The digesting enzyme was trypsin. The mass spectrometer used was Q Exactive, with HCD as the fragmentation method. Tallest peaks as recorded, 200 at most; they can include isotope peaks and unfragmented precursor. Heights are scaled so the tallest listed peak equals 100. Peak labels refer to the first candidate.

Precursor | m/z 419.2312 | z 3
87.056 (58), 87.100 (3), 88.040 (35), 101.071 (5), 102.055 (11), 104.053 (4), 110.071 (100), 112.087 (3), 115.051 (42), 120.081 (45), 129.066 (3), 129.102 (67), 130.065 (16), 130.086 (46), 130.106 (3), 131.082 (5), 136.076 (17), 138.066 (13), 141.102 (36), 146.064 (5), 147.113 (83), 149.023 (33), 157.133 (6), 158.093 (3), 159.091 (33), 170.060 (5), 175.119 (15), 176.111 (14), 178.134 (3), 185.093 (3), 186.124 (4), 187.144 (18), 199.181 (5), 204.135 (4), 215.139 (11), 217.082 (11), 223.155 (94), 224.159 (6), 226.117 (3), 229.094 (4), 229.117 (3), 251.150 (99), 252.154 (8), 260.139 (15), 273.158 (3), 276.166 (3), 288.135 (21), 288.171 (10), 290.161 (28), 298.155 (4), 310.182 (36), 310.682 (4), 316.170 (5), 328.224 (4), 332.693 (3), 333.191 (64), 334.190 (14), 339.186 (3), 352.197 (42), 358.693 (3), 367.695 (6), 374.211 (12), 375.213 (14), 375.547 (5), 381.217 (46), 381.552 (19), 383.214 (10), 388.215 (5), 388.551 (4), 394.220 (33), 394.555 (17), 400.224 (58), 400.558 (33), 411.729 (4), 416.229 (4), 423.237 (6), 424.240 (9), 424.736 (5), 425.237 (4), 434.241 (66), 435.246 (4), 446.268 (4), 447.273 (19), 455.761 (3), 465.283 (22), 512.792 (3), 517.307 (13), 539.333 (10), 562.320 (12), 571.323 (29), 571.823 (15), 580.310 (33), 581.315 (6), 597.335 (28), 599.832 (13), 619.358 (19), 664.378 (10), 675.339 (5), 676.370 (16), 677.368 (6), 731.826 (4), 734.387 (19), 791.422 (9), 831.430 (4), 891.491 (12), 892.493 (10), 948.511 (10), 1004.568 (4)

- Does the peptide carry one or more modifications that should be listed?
  Yes, specifically a diglycine remnant of ubiquitin on K6.

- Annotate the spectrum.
  147.113 [y1 +K]; 333.191 [y2 +W]; 434.241 [y3 +T]; 676.370 [y4 +K(+114.04)]; 251.150 [b2 +HI]; 352.197 [b3 +T]; 465.283 [b4 +L]; 580.310 [b5 +D]; 411.729 [b6++ +K(+114.04)]; 129.102 [y1-H2O]; 130.086 [y1-NH3]; 316.170 [y2-NH3]; 416.229 [y3-H2O]; 334.190 [b3-H2O]; 447.273 [b4-H2O]; 223.155 [a2]; 187.144 [int IT-CO]; 215.139 [int IT]; 229.117 [int LD]; 260.139 [int TW-CO]; 288.135 [int TW]; 328.224 [int ITL]; 88.040 [immonium D]; 110.071 [immonium H]; 159.091 [immonium W]; 130.106 [y1-H2O M+1]; 224.159 [a2 M+1]; 252.154 [b2 M+1]; 435.246 [y3 M+1]; 581.315 [b5 M+1]; 677.368 [y4 M+1]

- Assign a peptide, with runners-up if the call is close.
  HITLDK(+114.04)TWK, high, 99%

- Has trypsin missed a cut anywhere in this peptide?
  Missed sites: 0.